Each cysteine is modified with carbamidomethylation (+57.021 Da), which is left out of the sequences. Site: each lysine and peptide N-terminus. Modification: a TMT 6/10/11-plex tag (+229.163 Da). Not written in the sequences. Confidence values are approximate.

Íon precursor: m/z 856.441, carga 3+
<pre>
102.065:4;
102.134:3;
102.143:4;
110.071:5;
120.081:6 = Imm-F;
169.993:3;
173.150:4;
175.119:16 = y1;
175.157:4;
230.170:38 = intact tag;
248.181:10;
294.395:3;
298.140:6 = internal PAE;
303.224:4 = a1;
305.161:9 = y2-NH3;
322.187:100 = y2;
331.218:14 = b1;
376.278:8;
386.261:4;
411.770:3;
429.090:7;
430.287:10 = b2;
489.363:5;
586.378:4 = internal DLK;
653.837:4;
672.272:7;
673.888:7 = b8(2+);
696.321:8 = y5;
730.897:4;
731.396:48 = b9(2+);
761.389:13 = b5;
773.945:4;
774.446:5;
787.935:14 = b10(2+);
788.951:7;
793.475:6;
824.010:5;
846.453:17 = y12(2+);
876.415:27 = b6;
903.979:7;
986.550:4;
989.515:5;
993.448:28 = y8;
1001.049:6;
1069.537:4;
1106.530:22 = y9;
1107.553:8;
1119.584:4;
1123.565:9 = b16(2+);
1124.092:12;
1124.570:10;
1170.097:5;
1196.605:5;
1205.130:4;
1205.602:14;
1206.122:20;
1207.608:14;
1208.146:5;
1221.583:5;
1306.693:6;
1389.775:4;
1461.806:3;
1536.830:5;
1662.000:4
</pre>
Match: TVSEDDLKDIPAEQMDFR [99%]
PTMs: only the fixed ones; Bond coverage: 10 of 17; Precursor neutral mass: 2566.301 Da

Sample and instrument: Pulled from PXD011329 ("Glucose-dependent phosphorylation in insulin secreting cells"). Sampled organism(s): Rattus norvegicus. Proteins were subjected to digestion with trypsin. The spectra were recorded on LTQ Orbitrap Elite.